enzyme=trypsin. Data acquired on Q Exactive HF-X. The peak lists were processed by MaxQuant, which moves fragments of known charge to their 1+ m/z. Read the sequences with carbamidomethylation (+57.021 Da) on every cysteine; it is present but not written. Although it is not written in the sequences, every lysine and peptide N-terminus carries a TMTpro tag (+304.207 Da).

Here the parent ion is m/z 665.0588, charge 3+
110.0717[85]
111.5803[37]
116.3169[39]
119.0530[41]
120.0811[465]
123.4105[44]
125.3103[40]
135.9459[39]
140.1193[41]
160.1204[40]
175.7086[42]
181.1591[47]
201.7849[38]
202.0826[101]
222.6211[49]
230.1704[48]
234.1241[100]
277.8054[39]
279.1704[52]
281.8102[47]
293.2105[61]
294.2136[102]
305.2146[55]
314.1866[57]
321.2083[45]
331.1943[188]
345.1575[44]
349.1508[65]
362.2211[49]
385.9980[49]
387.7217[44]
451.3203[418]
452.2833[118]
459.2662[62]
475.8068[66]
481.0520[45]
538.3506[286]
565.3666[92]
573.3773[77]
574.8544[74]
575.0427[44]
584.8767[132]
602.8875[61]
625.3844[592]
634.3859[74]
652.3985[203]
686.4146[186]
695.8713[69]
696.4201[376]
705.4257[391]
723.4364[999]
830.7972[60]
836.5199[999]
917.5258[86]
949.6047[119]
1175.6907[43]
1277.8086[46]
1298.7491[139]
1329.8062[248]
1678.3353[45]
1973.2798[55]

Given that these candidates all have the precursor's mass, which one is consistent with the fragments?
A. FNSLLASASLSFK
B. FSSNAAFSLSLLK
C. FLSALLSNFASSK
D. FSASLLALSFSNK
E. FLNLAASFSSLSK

FLSALLSNFASSK (C).

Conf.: 99%
Ion assignments: 120.0811 F immonium; 202.0826 int SN; 305.2146 cleaved tag; 349.1508 int SNF; 451.3203 y1; 452.2833 b1; 538.3506 y2; 565.3666 b2; 625.3844 y3; 634.3859 b3-H2O; 652.3985 b3; 696.4201 y4; 705.4257 b4-H2O; 723.4364 b4; 836.5199 b5; 949.6047 b6